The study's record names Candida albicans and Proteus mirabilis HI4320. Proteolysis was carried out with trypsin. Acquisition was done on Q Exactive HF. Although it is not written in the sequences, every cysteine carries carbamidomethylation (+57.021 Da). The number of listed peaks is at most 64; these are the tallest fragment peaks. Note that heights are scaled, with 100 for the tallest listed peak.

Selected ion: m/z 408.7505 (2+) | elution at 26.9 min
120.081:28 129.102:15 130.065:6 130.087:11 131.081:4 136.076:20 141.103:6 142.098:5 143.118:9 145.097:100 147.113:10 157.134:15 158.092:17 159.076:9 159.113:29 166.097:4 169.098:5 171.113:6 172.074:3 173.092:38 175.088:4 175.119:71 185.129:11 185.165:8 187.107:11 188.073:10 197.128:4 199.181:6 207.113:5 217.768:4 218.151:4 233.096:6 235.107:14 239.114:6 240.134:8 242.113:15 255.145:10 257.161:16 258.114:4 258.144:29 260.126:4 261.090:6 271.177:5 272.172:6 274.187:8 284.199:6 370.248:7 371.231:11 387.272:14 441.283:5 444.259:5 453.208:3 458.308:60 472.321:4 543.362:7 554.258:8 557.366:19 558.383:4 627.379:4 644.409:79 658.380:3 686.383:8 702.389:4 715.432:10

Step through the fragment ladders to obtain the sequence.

Neutral mass 815.486 Da (precursor m/z 408.7505, 2+).

y series from the C-terminal end, starting value H2O + H+ (19.018):
y1 175.119: +156.101 = R
y2 274.187: +99.068 = V
y3 387.272: +113.085 = L/I
y4 458.308: +71.036 = A
y6 644.409: +186.101 = perhaps S + V (order unknown)
What remains between the final y ion and the whole peptide (MH+)? 172.08 = perhaps A + T (order unknown)

The b series is read from the N-terminus and starts from a proton (1.007):
b2 173.092: +172.085 = perhaps A + T (order unknown)
b3 260.126: +87.034 = S

The complement of y 458.308 lies 99.07 from b 260.126: V

That gives {172.085}SVALVR; these steps do not settle the rest. Read L as L or I.

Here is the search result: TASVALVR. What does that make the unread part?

The gap of 172.085 is TA, calculated 172.085.
Total: 815.487 Da calculated, 815.486 Da from the precursor.

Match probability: 99%
Fragment matches:
- 131.081: internal AS-CO
- 143.118: internal VA-CO
- 145.097: a2
- 157.134: internal AL-CO
- 158.092: y1-NH3
- 159.076: internal AS
- 159.113: internal SV-CO
- 169.098: internal SV-H2O
- 171.113: internal VA
- 173.092: b2
- 175.119: y1
- 185.129: internal AL
- 187.107: internal SV
- 240.134: internal ASV-H2O
- 242.113: b3-H2O
- 257.161: y2-NH3
- 258.144: internal ASV
- 260.126: b3
- 274.187: y2
- 284.199: internal VAL
- 370.248: y3-NH3
- 371.231: internal SVAL
- 387.272: y3
- 441.283: y4-NH3
- 458.308: y4
- 627.379: y6-NH3
- 644.409: y6